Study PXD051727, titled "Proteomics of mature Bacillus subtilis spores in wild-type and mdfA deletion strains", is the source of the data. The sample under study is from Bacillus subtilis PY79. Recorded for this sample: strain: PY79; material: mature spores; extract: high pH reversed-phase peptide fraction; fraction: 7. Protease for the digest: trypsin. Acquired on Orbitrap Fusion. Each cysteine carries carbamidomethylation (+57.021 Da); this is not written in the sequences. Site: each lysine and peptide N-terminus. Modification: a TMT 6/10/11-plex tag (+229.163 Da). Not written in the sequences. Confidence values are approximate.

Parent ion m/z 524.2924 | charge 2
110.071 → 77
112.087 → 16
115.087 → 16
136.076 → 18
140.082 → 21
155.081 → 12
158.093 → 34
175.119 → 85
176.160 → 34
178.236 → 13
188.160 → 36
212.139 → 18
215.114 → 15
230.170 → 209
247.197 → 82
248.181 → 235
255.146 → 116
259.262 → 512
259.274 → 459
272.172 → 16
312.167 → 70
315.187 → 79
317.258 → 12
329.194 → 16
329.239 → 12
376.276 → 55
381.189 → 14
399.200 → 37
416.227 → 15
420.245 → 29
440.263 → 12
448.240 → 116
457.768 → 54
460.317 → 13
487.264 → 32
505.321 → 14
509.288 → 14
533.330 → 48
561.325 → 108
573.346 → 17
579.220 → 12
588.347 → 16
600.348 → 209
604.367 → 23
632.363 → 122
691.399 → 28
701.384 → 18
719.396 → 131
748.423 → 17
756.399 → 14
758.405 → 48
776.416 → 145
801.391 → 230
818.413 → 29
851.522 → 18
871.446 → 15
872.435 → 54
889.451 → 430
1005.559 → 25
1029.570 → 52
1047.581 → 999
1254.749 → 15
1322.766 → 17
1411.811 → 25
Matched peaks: y1 +R = 175.119; y2 +P = 272.172; y3 +G = 329.194; y4 +S = 416.227; y5 +A = 487.264; y6 +L = 600.348; b1 +W[Dioxidation] = 448.240; b2 +L = 561.325; b3 +A = 632.363; b4 +S = 719.396; b5 +G = 776.416; y1-NH3 = 158.093; y2-NH3 = 255.146; y3-NH3 = 312.167; y4-NH3 = 399.200; b4-H2O = 701.384; b5-H2O = 758.405; a1 = 420.245; a2 = 533.330; a3 = 604.367; a4 = 691.399; a5 = 748.423; p = 1047.581; imm R-NH3 = 112.087; intact tag = 230.170
Proposed peptide: W[Dioxidation]LASGPR
Conf.: strong
Mods: dioxidation on W1
Mass error: -0.9 ppm
Cleavages seen: 6 of 6
Organism: Bacillus subtilis
Order taken from the database: none